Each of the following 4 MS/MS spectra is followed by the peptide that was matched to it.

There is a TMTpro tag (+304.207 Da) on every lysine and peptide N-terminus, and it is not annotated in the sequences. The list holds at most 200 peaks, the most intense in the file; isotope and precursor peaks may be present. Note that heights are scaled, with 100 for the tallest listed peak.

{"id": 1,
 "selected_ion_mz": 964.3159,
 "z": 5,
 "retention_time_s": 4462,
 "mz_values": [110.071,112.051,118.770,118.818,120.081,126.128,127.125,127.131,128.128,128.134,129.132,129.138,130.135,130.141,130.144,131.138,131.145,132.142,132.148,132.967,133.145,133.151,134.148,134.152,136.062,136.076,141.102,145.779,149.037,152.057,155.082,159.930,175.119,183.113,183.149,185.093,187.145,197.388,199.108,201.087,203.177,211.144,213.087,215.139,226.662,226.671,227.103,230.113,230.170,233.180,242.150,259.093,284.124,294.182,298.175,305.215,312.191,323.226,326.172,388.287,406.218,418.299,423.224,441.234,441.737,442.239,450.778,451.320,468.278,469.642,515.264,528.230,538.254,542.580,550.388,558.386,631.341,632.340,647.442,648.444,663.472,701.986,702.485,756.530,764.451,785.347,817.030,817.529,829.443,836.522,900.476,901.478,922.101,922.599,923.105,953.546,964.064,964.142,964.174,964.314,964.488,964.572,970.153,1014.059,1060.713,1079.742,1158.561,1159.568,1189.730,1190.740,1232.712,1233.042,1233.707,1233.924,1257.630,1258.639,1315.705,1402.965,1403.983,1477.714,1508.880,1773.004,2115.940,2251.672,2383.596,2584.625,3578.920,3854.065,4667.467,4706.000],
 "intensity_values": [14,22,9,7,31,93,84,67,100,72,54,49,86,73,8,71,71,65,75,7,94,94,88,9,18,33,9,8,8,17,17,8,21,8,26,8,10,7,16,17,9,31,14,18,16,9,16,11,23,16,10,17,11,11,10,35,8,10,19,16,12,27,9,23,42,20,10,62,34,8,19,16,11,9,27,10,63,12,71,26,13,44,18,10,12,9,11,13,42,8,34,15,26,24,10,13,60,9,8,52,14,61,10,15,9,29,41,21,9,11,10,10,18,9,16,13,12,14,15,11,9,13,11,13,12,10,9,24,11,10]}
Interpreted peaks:
y1 +K	451.320
y2 +V	550.388
y3 +P	647.442
y4 +K	1079.742
y7 +PII	1402.965
y7^2	701.986
y9^2 +TE	817.030
y11^2 +PL	922.101
b1 +Y	468.278
b2 +Y	631.341
b4 +PT	829.443
b5 +A	900.476
b7 +EE	1158.561
b8 +V	1257.630
b10 +YG	1477.714
internal GPE	284.124
internal PLT-H2O	294.182
internal PLT	312.191
internal PEV	326.172
internal PLTE	441.234
internal PTAEE	528.230
internal PIIK	756.530
imm(Y)	136.076
whole tag	305.215
reporter ion	126.128
reporter ion	127.125
reporter ion	127.131
reporter ion	128.128
reporter ion	128.134
reporter ion	129.132
reporter ion	129.138
reporter ion	130.135
reporter ion	130.141
reporter ion	130.144
reporter ion	131.138
reporter ion	131.145
reporter ion	132.142
reporter ion	132.148
reporter ion	133.145
reporter ion	133.151
reporter ion	134.148
reporter ion	134.152
b2 isotope	632.340
y3 isotope	648.444
y7^2 isotope	702.485
y9^2 isotope	817.529
b5 isotope	901.478
y11^2 isotope	922.599
y11^2 2nd isotope	923.105
b7 isotope	1159.568
b8 isotope	1258.639
Proposed sequence: YYPTAEEVYGPEVETIVQEEDTQPLTEPIIKPVK
Confidence: 90%
Source protein: 116 kDa U5 small nuclear ribonucleoprotein component (EFTUD2, Q15029); Position in protein: 65-98; Order taken from the database: P3-T4, Y9-G10, P11-Q23, P24-L25, T26-E27, P28-I30

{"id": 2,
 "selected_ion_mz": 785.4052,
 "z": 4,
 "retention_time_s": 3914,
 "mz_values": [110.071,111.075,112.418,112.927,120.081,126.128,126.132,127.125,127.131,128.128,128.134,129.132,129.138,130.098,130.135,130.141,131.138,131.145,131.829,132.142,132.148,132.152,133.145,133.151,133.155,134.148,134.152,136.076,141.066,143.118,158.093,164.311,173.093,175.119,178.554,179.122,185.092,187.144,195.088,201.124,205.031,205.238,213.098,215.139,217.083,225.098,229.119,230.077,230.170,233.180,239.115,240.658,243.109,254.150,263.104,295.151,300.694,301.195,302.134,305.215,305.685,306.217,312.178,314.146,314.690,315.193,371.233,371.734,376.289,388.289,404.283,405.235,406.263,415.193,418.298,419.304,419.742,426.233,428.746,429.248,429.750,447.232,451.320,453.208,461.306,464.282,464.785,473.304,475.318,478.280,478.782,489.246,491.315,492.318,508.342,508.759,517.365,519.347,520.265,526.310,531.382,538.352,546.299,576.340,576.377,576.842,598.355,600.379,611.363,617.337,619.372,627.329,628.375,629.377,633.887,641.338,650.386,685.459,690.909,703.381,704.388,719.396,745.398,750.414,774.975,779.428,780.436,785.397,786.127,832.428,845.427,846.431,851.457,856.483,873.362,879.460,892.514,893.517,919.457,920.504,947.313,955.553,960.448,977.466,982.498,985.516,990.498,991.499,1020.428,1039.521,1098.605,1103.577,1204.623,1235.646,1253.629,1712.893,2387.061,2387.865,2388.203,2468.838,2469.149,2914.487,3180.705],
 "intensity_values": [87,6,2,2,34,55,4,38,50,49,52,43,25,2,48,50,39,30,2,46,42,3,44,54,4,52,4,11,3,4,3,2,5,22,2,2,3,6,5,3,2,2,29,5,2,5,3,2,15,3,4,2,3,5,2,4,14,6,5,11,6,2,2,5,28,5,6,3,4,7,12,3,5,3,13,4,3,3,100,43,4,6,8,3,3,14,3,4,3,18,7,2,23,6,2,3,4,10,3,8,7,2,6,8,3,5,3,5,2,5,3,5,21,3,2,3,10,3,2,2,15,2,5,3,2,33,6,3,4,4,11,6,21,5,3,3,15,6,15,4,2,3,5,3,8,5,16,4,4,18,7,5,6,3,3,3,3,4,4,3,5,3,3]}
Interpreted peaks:
y2 +HG	213.098
y3 +T	314.146
y4 +T	415.193
y8	873.362
y9 +F	1020.428
b1 +V	404.283
b2 +S	491.315
b3 +H	628.375
b3^2	314.690
b4^2 +I	371.233
b5 +D	856.483
b5^2	428.746
b6 +V	955.553
b6^2	478.280
y2-H2O	195.088
b2-H2O	473.304
b3-H2O^2	305.685
b5-H2O^2	419.742
b8-H2O^2	576.340
a1	376.289
a3	600.379
internal TA	173.093
internal IT-CO	187.144
internal ID-CO	201.124
internal IT	215.139
internal DT	217.083
internal SH	225.098
internal ID	229.119
internal TH	239.115
internal DF	263.104
internal TAE	302.134
internal SHID	453.208
internal AKD	619.372
internal MAKD	750.414
imm(H)	110.071
imm(F)	120.081
whole tag	305.215
reporter ion	126.128
reporter ion	126.132
reporter ion	127.125
reporter ion	127.131
reporter ion	128.128
reporter ion	128.134
reporter ion	129.132
reporter ion	129.138
reporter ion	130.135
reporter ion	130.141
reporter ion	131.138
reporter ion	131.145
reporter ion	132.142
reporter ion	132.148
reporter ion	132.152
reporter ion	133.145
reporter ion	133.151
reporter ion	133.155
reporter ion	134.148
reporter ion	134.152
imm(H) isotope	111.075
whole tag isotope	306.217
b3^2 isotope	315.193
b4^2 isotope	371.734
b5^2 isotope	429.248
b5^2 2nd isotope	429.750
b6^2 isotope	478.782
b2 isotope	492.318
b8-H2O^2 isotope	576.842
b3 isotope	629.377
Proposed sequence: VSHIDVITAEMAKDFVEDDTTHG
Confidence: 99%
Source protein: Structural maintenance of chromosomes protein 3 (SMC3, Q9UQE7); Position in protein: 1195-1217; Order taken from the database: I7-D14, V16-D19, H22-G23

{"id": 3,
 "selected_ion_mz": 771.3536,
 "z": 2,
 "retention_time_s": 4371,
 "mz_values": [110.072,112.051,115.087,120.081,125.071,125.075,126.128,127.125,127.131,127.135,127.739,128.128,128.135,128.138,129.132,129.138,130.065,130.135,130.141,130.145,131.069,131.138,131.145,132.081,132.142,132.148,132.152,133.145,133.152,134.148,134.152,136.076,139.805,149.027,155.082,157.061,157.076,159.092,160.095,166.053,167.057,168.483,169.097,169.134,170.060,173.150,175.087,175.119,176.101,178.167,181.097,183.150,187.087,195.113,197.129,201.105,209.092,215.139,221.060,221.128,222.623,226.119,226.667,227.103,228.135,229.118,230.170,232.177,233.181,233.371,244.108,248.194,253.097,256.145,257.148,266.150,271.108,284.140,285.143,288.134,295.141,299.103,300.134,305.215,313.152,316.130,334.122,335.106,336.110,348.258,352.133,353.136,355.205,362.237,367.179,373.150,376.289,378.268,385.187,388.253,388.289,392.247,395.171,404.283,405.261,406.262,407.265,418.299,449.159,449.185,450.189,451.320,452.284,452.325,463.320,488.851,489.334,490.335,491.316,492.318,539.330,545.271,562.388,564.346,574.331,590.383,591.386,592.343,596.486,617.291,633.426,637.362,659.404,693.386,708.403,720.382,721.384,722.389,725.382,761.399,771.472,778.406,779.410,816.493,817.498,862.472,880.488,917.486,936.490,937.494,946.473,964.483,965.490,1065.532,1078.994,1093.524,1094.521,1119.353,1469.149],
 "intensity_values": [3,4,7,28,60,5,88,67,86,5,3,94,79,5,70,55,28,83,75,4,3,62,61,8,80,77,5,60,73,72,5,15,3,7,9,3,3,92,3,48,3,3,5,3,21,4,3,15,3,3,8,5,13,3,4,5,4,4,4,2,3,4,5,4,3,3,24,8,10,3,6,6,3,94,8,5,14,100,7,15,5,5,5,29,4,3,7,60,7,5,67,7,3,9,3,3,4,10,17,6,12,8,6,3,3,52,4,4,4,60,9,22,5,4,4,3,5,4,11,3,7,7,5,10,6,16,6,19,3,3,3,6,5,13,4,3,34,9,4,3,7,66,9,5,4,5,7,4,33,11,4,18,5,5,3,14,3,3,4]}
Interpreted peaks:
y1 +M[Oxidation]	166.053
y2 +W	352.133
y3 +P	449.185
b1 +T	406.262
b2 +W	592.343
b3 +E	721.384
b4 +G	778.406
b5 +W	964.483
b6 +E	1093.524
y2-CH4SO	288.134
y2-H2O	334.122
y3-CH4SO	385.187
b2-H2O	574.331
b5-H2O	946.473
a1	378.268
a2	564.346
a3	693.386
a5	936.490
a6	1065.532
internal WEG	373.150
imm(W)	159.092
whole tag	305.215
reporter ion	126.128
reporter ion	127.125
reporter ion	127.131
reporter ion	127.135
reporter ion	128.128
reporter ion	128.135
reporter ion	128.138
reporter ion	129.132
reporter ion	129.138
reporter ion	130.135
reporter ion	130.141
reporter ion	130.145
reporter ion	131.138
reporter ion	131.145
reporter ion	132.142
reporter ion	132.148
reporter ion	132.152
reporter ion	133.145
reporter ion	133.152
reporter ion	134.148
reporter ion	134.152
imm(W) isotope	160.095
y1 isotope	167.057
y2 isotope	353.136
b1 isotope	407.265
y3 isotope	450.189
b3 isotope	722.389
b4 isotope	779.410
a5 isotope	937.494
b5 isotope	965.490
b6 isotope	1094.521
Proposed sequence: TWEGWEPWM[Oxidation]
Confidence: 99%
Source protein: DNA-dependent protein kinase catalytic subunit (PRKDC, P78527); Position in protein: 4120-4128; Order taken from the database: none

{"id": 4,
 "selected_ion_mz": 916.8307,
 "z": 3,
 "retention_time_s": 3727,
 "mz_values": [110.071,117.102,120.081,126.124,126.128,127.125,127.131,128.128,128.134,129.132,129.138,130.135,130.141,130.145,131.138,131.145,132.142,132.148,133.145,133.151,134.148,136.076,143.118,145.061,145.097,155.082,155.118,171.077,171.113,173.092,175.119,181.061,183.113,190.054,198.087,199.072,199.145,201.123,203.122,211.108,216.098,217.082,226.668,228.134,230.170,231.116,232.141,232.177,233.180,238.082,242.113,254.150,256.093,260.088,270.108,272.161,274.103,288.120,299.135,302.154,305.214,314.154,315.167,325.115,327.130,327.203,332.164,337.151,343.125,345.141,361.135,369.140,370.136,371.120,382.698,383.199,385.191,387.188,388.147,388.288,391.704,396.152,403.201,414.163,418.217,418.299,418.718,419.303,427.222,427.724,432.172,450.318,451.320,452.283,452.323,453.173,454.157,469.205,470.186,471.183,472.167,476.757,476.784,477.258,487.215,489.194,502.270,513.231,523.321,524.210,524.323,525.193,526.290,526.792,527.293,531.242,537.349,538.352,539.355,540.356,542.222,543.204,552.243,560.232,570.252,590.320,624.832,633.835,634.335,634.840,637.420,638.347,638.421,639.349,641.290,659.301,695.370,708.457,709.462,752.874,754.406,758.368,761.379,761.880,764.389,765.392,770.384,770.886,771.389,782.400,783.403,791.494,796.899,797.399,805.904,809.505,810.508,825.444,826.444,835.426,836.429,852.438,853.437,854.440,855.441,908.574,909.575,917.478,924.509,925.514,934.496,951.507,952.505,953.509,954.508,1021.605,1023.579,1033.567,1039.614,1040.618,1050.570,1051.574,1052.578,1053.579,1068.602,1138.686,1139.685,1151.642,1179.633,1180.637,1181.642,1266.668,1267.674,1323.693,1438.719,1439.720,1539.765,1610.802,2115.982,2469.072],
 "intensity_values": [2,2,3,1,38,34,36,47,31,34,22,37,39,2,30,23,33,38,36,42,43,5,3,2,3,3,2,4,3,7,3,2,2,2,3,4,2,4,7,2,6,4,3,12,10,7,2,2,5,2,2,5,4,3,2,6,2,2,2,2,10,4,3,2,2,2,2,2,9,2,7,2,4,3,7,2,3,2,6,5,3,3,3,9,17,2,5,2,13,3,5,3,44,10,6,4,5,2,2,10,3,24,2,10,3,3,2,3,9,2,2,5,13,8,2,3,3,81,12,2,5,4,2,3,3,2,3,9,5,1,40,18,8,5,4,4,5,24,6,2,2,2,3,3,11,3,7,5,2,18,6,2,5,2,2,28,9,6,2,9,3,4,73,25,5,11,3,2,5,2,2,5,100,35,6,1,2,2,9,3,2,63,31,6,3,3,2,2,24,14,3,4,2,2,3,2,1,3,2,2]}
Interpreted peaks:
y1 +K	451.320
y2 +S	538.352
y3 +V	637.420
y4 +A	708.457
y5 +T	809.505
y6 +V	908.574
y7 +M	1039.614
y8 +V	1138.686
b1 +F	452.283
b2 +A	523.321
b3 +D	638.347
b4 +G	695.370
b5 +S	782.400
b6 +A	853.437
b7 +V	952.505
b8 +V	1051.574
b9 +Q	1179.633
b10 +S	1266.668
b11 +G	1323.693
b12 +D	1438.719
b13 +T	1539.765
b14 +A	1610.802
y5-H2O	791.494
y7-H2O	1021.605
b5-H2O	764.389
b6-H2O	835.426
b7-H2O	934.496
b8-H2O	1033.567
a5	754.406
a6	825.444
a7	924.509
a8	1023.579
a9	1151.642
internal AV-CO	143.118
internal GS	145.061
internal TA-CO	145.097
internal TA-H2O	155.082
internal AV	171.113
internal TA	173.092
internal VT-H2O	183.113
internal QS-H2O	198.087
internal DT-H2O	199.072
internal VV	199.145
internal VT	201.123
internal VM-CO	203.122
internal QS	216.098
internal DT	217.082
internal VQ	228.134
internal VM	231.116
internal TAV-H2O	254.150
internal GDT-H2O	256.093
internal DGS	260.088
internal DTA-H2O	270.108
internal TAV	272.161
internal GDT	274.103
internal DTA	288.120
internal AVM	302.154
internal MVT-H2O	314.154
internal VQS	315.167
internal VVQ	327.203
internal MVT	332.164
internal GDTA	345.141
internal SGDT	361.135
internal DTAV	387.188
internal QSGD	388.147
internal TAVM	403.201
imm(F)	120.081
whole tag	305.214
reporter ion	126.124
reporter ion	126.128
reporter ion	127.125
reporter ion	127.131
reporter ion	128.128
reporter ion	128.134
reporter ion	129.132
reporter ion	129.138
reporter ion	130.135
reporter ion	130.141
reporter ion	130.145
reporter ion	131.138
reporter ion	131.145
reporter ion	132.142
reporter ion	132.148
reporter ion	133.145
reporter ion	133.151
reporter ion	134.148
y1 isotope	452.323
b2 isotope	524.323
y2 isotope	539.355
y2 2nd isotope	540.356
y3 isotope	638.421
b3 isotope	639.349
y4 isotope	709.462
b5-H2O isotope	765.392
b5 isotope	783.403
y5 isotope	810.508
a6 isotope	826.444
b6-H2O isotope	836.429
b6 isotope	854.440
b6 2nd isotope	855.441
y6 isotope	909.575
a7 isotope	925.514
b7 isotope	953.509
b7 2nd isotope	954.508
y7 isotope	1040.618
b8 isotope	1052.578
b8 2nd isotope	1053.579
y8 isotope	1139.685
b9 isotope	1180.637
b9 2nd isotope	1181.642
b10 isotope	1267.674
b12 isotope	1439.720
Proposed sequence: FADGSAVVQSGDTAVMVTAVSK
Confidence: 99%
Source protein: Polyribonucleotide nucleotidyltransferase 1, mitochondrial (PNPT1, Q8TCS8); Position in protein: 66-87; Order taken from the database: none

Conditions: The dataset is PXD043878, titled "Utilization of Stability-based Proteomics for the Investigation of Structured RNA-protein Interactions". The biological material was derived from Homo sapiens. Peptides were generated by digestion with trypsin. Instrument and fragmentation method: Orbitrap Exploris 480, HCD.